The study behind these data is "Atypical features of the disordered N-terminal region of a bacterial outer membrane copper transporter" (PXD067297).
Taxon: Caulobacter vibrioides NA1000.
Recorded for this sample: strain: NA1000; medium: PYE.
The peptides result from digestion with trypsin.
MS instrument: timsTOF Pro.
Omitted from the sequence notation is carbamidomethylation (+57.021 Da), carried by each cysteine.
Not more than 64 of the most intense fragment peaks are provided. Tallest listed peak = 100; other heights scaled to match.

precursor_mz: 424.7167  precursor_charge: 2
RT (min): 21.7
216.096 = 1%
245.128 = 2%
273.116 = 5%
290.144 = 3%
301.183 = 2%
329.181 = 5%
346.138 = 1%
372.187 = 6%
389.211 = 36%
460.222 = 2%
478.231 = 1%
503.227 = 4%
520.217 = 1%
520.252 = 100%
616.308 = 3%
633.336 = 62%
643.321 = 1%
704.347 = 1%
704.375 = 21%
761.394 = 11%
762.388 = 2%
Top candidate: SGALMVDR (secure)
Modified residues: none | Intensity explained: 97% | Bond coverage: 6 of 7 | Protein's organism: Caulobacter vibrioides | Precursor neutral mass: 847.419 Da | Specificity: one end was not made by the enzyme | Residues the ladder does not order: D7-R8
Peak annotations: 290.144 y2, 389.211 y3, 520.252 y4, 633.336 y5, 704.375 y6, 761.394 y7, 216.096 b3, 329.181 b4, 460.222 b5, 273.116 y2-NH3, 372.187 y3-NH3, 503.227 y4-NH3, 616.308 y5-NH3, 301.183 a4, 245.128 int(LM)